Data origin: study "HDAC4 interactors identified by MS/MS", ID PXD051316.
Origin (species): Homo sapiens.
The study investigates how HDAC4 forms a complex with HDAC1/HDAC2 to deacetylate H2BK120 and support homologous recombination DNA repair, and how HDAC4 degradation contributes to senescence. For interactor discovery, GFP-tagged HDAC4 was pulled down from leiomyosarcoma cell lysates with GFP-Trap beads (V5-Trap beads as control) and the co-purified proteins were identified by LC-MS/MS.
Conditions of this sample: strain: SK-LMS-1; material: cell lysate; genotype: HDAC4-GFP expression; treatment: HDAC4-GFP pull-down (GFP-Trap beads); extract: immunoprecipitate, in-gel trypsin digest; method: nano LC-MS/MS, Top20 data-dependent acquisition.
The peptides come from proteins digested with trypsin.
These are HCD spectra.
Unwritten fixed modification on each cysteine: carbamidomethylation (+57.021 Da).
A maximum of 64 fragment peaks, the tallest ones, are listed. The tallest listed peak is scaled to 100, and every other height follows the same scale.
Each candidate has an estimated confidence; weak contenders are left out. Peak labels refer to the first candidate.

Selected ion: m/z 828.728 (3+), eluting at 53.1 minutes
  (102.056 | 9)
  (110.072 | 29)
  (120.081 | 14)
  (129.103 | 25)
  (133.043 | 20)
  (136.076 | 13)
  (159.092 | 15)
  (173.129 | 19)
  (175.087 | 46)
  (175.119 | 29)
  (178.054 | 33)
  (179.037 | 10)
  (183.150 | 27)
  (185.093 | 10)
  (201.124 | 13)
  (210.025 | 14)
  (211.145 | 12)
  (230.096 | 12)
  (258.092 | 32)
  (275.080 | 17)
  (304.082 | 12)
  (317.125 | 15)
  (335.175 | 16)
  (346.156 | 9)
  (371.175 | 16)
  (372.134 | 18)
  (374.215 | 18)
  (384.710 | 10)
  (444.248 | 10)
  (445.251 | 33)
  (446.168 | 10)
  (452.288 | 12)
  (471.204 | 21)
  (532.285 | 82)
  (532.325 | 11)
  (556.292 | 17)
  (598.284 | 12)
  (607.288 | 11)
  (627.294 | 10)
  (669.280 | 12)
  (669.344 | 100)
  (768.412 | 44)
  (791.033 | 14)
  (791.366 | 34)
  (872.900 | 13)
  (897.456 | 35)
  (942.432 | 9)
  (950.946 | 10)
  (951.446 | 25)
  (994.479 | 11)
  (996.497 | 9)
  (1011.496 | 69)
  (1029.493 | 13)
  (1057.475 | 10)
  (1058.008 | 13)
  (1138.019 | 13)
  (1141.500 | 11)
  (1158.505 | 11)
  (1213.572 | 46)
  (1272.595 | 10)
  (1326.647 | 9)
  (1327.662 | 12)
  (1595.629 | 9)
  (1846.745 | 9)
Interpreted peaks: y1 (175.119) | y4 (374.215) | y5 (445.251) | y6 (532.285) | y7 (669.344) | y7^2+ (335.175) | y8 (768.412) | y8^2+ (384.710) | y9 (897.456) | y10 (1011.496) | y11 (1213.572) | y11^2+ (607.288) | y12 (1326.647) | y16^2+ (872.900) | y18^2+ (950.946) | y23^3+ (791.033) | b2 (211.145) | b3 (371.175) | b10 (942.432) | b11 (1057.475) | b12 (1158.505) | y10-17 (994.479) | y11-18^2+ (598.284) | a2 (183.150) | internal-PC-28 (230.096) | internal-PC (258.092) | internal-CGG (275.080) | internal-W(+15.99)N (317.125) | internal-PCGG (372.134) | internal-W(+15.99)NE (446.168) | internal-PCGGV (471.204) | Imm-E (102.056) | Imm-H (110.072) | Imm-C(cam) (133.043) | Imm-W (159.092) | y23^3+ iso1 (791.366)
Candidate: LPCGGVGVDSDTIW(+15.99)NEVHSAGAAR, probability 0.90
Modified residues: oxidation on W14; Formula: C104H162N32O37S; Calculated monoisotopic mass: 2483.1499 Da